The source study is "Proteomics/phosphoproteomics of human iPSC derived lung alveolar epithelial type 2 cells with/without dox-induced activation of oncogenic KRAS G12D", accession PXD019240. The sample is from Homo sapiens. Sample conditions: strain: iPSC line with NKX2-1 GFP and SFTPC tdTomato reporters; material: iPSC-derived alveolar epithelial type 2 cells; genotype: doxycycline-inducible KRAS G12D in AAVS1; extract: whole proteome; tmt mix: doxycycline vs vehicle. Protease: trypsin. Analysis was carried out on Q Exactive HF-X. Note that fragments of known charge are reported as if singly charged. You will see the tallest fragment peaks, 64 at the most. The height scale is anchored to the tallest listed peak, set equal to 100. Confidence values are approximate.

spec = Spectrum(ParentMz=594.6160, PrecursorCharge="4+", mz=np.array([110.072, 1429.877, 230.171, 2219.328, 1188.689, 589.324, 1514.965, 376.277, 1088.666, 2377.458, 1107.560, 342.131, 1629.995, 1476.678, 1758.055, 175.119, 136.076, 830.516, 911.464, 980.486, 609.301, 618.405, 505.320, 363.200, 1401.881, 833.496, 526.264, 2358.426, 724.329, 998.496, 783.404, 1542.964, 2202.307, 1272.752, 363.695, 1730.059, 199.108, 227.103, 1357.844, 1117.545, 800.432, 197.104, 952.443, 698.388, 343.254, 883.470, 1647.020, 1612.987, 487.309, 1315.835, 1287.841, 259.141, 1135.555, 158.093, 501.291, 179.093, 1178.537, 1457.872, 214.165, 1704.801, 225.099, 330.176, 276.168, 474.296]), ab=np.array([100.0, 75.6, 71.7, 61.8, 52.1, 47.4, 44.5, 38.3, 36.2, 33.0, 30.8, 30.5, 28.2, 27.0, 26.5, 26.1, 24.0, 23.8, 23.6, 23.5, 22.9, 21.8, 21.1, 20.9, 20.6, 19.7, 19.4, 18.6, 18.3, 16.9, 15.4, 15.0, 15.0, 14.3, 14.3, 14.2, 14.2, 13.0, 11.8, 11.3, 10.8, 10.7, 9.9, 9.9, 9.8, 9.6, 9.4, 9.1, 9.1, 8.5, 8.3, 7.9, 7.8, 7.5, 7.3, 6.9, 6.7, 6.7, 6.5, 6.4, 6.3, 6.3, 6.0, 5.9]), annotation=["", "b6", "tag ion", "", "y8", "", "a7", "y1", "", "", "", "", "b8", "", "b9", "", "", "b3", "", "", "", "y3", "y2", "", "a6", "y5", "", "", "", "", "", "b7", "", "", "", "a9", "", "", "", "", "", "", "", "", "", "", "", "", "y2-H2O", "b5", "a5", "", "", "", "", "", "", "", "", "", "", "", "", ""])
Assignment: (+229.16)-QK(+229.16)DK(+229.16)QNISQLEK(+229.16)
Match probability: 0.99
Error: -0.3 ppm
Organism: Homo sapiens